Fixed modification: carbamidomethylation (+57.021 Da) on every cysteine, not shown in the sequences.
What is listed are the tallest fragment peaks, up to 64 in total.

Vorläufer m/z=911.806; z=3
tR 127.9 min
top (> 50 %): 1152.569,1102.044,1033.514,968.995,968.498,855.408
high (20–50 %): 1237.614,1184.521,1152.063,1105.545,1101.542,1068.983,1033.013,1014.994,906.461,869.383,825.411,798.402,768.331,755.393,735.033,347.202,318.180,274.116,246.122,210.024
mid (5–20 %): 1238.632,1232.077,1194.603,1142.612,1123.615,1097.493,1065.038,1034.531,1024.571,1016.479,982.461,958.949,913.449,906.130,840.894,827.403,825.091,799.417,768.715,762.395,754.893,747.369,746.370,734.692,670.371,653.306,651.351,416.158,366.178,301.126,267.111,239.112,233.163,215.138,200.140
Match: LFGLTHELLGGVTYAQGETRQDTAR
Confidence: 0.90
Modified residues: none
Calculated monoisotopic mass: 2732.3882 Da
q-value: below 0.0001
Protein match: Fe(3+)-pyochelin receptor (fptA, P42512)
Taxon: Pseudomonas aeruginosa
Measured neutral mass: 2732.396 Da
Explained peaks: 968.995 y18 2+ isotope | 1033.514 y19 2+ isotope | 1152.569 y21 2+ isotope | 855.408 y16 2+ | 968.498 y18 2+ | 318.180 b3 | 1152.063 y21 2+ | 906.461 precursor-NH3 3+ isotope | 347.202 y3 | 798.402 b7 | 1033.013 y19 2+ | 1101.542 y20 2+ | 233.163 a2 | 906.130 precursor-NH3 3+ | 1016.479 y9-NH3 | 651.351 b6-H2O | 1024.571 b9
Apparently also in the isolation window: SWLNVPHVTQFDQSDITDMEAFR (3+, m/z 912.76): 274.116 b2 | 653.306 y5 | 768.331 y6 | 869.383 y7 | 982.461 y8 | 1034.531 b9 | 1097.493 y9 | 1184.521 y10

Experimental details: Source species: Pseudomonas aeruginosa PAO1. The sample: strain: PAO1; material: cell lysate; medium: iron-starvation medium. Peptides were generated by digestion with trypsin. MS instrument: Q Exactive.